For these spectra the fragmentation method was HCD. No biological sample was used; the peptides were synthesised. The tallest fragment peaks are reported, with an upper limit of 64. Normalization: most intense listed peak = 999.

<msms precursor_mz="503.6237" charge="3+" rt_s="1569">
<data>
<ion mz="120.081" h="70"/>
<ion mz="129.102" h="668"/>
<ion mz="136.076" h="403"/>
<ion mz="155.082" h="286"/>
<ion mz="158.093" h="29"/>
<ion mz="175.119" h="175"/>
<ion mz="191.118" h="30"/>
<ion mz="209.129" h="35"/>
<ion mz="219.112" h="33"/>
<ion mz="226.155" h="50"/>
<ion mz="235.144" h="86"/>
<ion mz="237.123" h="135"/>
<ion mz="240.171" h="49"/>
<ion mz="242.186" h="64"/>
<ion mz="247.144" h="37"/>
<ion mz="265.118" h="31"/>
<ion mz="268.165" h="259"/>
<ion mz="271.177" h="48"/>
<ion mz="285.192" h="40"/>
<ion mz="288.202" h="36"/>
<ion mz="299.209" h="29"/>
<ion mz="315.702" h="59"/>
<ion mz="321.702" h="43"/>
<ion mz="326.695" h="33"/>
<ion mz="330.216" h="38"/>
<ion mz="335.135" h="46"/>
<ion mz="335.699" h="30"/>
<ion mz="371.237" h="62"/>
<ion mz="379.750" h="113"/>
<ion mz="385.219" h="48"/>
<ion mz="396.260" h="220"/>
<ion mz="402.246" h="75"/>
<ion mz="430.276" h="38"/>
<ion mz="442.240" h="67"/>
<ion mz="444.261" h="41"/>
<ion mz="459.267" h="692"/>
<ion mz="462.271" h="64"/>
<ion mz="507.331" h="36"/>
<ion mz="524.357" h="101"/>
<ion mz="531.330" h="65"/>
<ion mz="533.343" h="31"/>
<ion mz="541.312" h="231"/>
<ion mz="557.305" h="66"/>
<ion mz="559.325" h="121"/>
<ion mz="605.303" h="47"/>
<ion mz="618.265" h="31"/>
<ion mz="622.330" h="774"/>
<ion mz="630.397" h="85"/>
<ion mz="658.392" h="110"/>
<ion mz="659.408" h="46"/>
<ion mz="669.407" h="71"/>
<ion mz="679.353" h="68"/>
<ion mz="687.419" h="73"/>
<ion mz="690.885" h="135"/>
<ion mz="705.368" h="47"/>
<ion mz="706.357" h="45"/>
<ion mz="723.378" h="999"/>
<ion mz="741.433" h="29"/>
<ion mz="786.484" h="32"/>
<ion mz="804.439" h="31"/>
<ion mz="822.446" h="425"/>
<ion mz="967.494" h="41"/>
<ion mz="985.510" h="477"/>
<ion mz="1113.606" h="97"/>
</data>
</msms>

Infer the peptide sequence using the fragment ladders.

In neutral form, the 3+ precursor at m/z 503.6237 has a mass of 1507.849 Da.

Take water plus a proton (19.018) as the start and read the y series from the C-terminus:
y1 175.119: +156.101 = R
y2 288.202: +113.083 = L/I
y3 402.246: +114.044 = N
y4 459.267: +57.021 = G
y5 622.330: +163.063 = Y
y6 723.378: +101.048 = T
y7 822.446: +99.068 = V
y8 985.510: +163.064 = Y
y9 1113.606: +128.096 = K
Gap between the last y ion and the whole peptide (MH+): 395.25 = an unread stretch

b ions: N-terminus first, starting mass one proton (1.007):
b2 226.155: +225.148 = a gap, perhaps K + P
b4 396.260: +170.105 = a gap, perhaps A + V, or G + L/I
b5 524.357: +128.097 = K
b6 687.419: +163.062 = Y
b7 786.484: +99.065 = V

The steps fix <225.148><170.105>KYVTYGNLR, where a mass stands for residues that they leave open. L is written for L/I.

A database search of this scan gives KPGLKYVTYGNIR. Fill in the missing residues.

The gap of 225.148 is KP, calculated 225.148.
The gap of 170.105 is GL, calculated 170.106.
Peptide mass: 1507.851 Da (calculated).

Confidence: high
Ion assignments: imm. Y = 136.076, internal PG = 155.082, y_1-NH3 = 158.093, y_1 = 175.119, b_2-NH3 = 209.129, b_2 = 226.155, internal TY-CO = 237.123, internal LK = 242.186, internal TY = 265.118, internal PGL = 268.165, y_2-NH3 = 271.177, y_2 = 288.202, internal GLK = 299.209, internal YGN = 335.135, b_6-NH3²⁺ = 335.699, y_3-NH3 = 385.219, b_4 = 396.260, y_3 = 402.246, y_4-NH3 = 442.240, y_4 = 459.267, internal GLKY = 462.271, b_5-NH3 = 507.331, b_5 = 524.357, y_9²⁺ = 557.305, internal PGLKY = 559.325, y_5-NH3 = 605.303, y_5 = 622.330, internal PGLKYV = 658.392, b_6-H2O = 669.407, b_6 = 687.419, y_12²⁺ = 690.885, y_6-H2O = 705.368, y_6-NH3 = 706.357, y_6 = 723.378, b_7 = 786.484, y_7-H2O = 804.439, y_7 = 822.446, y_8-H2O = 967.494, y_8 = 985.510, y_9 = 1113.606